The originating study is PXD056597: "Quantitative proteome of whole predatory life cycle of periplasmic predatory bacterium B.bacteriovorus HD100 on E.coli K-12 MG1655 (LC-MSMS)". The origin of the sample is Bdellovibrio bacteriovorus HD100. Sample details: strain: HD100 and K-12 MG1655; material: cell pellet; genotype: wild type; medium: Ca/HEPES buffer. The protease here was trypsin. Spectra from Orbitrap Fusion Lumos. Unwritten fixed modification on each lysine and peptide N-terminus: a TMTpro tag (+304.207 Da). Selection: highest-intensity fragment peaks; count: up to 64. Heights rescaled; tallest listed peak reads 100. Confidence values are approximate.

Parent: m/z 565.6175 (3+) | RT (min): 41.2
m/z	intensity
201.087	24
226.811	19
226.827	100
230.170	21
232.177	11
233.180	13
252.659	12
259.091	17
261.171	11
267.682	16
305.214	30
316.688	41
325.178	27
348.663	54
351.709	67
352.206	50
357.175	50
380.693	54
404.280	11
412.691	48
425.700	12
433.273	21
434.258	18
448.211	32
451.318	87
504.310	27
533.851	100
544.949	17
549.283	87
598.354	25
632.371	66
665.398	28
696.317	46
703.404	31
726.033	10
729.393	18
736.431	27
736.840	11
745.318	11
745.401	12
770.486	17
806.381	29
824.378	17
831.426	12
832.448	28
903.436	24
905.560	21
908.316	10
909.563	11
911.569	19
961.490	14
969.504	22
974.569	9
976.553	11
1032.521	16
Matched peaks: y1 +K = 451.318; y2 +M[Oxidation] = 598.354; y3 +M = 729.393; b1 +E = 434.258; b2 +D = 549.283; b3 +M[Oxidation] = 696.317; b4 +Q = 824.378; y3-CH4SO = 665.398; y4-CH4SO = 736.431; cleaved tag = 305.214
Call: EDM[Oxidation]QAAMM[Oxidation]K (very likely)
Modifications: oxidation on M3 and oxidation on M8 | Calculated mass: 1693.8334 Da | Precursor error: -1.6 ppm | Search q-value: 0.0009 | Protein match: Peptidyl-prolyl cis-trans isomerase (fkpA, Q6MK44) | Measured neutral mass: 1693.831 Da | Order taken from the database: none